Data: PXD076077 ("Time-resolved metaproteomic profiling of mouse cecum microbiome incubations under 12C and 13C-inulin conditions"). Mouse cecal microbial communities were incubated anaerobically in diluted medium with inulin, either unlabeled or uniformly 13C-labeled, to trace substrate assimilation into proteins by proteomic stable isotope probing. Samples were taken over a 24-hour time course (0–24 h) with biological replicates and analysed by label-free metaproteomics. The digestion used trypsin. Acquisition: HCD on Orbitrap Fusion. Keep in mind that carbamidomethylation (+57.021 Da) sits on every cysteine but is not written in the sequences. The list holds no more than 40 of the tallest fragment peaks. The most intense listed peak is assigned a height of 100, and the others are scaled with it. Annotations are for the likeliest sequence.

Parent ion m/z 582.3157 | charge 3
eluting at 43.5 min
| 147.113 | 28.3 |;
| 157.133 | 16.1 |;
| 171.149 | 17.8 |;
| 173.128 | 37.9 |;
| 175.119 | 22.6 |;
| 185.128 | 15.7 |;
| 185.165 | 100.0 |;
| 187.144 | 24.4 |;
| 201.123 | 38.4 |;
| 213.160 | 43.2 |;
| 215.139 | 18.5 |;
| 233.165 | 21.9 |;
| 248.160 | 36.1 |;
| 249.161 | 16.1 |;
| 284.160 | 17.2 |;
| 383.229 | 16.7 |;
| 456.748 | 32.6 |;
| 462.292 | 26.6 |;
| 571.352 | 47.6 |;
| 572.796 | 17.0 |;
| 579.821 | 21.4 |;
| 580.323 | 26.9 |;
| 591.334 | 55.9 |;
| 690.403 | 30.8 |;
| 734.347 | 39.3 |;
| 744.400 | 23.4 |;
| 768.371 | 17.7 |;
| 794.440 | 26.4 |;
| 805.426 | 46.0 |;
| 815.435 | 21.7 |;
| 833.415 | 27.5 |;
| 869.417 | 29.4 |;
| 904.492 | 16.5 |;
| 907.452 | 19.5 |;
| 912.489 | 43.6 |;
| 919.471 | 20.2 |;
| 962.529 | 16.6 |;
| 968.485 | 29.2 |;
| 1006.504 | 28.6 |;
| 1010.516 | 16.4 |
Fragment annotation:
m/z 147.11: y1
m/z 185.17: a2
m/z 187.14: int(TL-CO)
m/z 213.16: b2
m/z 215.14: int(TL)
m/z 248.16: y2
m/z 383.23: b4-H2O
m/z 462.29: y4
m/z 591.33: y5
m/z 690.40: y6
m/z 805.43: y7
m/z 919.47: y8
m/z 1006.50: y9
Likeliest peptide: IVSTLGPASNDVETITK (very strong, 99%)
Error: -0.1 ppm; Explained intensity: 41%; Cleavages seen: 9 of 16; Observed mass: 1743.925 Da; Order not fixed by the main ion series: I1-V2, S3-A8, T14-I15